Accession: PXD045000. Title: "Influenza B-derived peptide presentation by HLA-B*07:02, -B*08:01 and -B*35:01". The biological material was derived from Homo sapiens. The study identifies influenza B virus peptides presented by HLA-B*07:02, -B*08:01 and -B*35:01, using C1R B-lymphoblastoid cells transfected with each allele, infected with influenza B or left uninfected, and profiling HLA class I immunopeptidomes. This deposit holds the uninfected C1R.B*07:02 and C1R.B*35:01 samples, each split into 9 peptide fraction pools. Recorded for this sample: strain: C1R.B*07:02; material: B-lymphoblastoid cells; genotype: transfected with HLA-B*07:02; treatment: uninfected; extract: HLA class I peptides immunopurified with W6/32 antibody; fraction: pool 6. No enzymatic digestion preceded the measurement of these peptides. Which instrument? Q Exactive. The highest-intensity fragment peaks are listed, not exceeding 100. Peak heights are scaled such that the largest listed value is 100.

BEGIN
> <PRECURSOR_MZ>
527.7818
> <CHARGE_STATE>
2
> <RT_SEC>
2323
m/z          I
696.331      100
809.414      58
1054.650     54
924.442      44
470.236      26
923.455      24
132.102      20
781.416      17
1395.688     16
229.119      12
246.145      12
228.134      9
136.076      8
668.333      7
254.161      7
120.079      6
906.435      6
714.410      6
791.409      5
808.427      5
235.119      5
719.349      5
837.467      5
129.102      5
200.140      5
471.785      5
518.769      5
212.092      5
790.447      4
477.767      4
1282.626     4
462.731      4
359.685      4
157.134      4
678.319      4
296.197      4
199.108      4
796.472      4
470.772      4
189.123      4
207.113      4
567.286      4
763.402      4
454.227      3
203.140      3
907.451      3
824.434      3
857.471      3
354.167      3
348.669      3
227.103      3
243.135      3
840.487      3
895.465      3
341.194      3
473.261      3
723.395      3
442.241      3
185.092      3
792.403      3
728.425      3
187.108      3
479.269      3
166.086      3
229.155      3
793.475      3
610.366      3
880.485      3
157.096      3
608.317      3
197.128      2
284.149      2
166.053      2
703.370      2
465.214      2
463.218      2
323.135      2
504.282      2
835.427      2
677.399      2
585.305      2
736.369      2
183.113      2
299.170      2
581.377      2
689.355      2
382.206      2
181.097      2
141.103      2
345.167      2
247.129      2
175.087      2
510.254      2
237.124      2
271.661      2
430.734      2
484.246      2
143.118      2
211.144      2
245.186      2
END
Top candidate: RPSEPELNL [99%]
Chemical formula: C45H75N13O16; Explained intensity: 51%; Backbone bonds with an ion: 7 of 8; Residues the ladder does not order: R1-P2
Fragment annotation: 132.10 = y1, 157.10 = internal PS-28, 185.09 = internal PS, 199.11 = internal EP-28, 227.10 = internal EP, 228.13 = y2-18, 229.12 = y2-17, 243.14 = internal EL, 246.15 = y2, 254.16 = b2, 284.15 = b5(2+), 341.19 = b3, 348.67 = b6(2+), 442.24 = a4, 454.23 = internal PELN, 470.24 = b4, 518.77 = precursor-18(2+), 567.29 = b5, 668.33 = a6, 678.32 = b6-18, 696.33 = b6, 781.42 = a7, 791.41 = b7-18, 809.41 = b7, 895.47 = a8, 906.44 = b8-17, 923.46 = b8